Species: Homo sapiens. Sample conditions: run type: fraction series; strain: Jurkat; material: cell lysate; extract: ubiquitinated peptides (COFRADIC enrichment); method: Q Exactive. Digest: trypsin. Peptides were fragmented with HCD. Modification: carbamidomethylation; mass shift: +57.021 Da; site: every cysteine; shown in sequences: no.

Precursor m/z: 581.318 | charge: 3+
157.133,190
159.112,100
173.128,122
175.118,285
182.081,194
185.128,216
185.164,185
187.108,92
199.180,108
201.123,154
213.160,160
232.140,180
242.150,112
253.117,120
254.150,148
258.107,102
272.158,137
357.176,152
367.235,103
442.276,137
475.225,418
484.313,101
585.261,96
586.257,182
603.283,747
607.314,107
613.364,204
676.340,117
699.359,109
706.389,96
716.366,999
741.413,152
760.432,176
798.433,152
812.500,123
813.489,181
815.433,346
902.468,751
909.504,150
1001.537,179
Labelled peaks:
175.118: y(1)+
232.140: y(2)+
475.225: y(4)+
603.283: y(5)+
716.366: y(6)+
815.433: y(7)+
902.468: y(8)+
1001.537: y(9)+
185.128: b(2)+
272.158: b(3)+
484.313: b(5)+
741.413: b(7)+
586.257: y(5)-NH3+
254.150: b(3)-H2O+
367.235: b(4)-H2O+
909.504: b(9)-H2O+
157.133: a(2)+
159.112: VS-CO internal
173.128: SI-CO internal
185.164: IV-CO internal
187.108: VS internal
201.123: SI internal
213.160: IV internal
242.150: LQ internal
258.107: EQ internal
357.176: VEQ internal
Peptide candidates:
* LASIVEQVSVLQNQ(deam)GR [0.75]
* LASIVEQVSVLQN(deam)QGR [0.25]